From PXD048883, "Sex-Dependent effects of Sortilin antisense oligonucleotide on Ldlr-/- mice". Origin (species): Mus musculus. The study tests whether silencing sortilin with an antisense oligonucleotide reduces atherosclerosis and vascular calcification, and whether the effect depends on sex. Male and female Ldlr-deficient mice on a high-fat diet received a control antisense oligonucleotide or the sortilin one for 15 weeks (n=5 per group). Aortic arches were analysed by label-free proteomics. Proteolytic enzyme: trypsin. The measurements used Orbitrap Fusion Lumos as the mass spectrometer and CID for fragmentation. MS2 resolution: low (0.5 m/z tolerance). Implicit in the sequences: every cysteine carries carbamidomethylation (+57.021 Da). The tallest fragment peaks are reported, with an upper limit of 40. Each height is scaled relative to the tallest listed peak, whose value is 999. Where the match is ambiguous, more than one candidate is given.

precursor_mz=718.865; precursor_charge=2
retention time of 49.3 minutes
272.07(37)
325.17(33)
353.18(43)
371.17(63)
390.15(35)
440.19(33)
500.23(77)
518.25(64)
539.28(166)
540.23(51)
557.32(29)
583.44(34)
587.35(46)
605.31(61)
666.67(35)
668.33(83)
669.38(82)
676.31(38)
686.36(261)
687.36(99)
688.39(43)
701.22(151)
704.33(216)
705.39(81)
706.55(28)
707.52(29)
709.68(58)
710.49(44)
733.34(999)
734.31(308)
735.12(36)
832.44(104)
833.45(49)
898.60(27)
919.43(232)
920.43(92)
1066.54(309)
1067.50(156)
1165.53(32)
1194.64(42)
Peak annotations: 353.18 [b4-H2O] | 371.17 [b4] | 390.15 [y3] | 500.23 [b5-H2O] | 518.25 [b5] | 583.44 [y10++] | 587.35 [b6-H2O] | 605.31 [b6] | 676.31 [a7] | 686.36 [b7-H2O] | 687.36 [b7-H2O 13C] | 704.33 [b7] | 705.39 [b7 13C] | 733.34 [y6] | 734.31 [y6 13C] | 832.44 [y7] | 833.45 [y7 13C] | 919.43 [y8] | 920.43 [y8 13C] | 1066.54 [y9] | 1067.50 [y9 13C] | 1165.53 [y10]
Ranked matches:
1) EAAVFSVPVM[Oxidation]TNR (0.99)
Modified residues: oxidation on M10
Elemental formula: C62H101N17O20S
Calculated monoisotopic mass: 1435.7130 Da
Bond coverage: 6 of 12
From protein: Collagen alpha-1(XV) chain (Col15a1, O35206)
Location: 148-160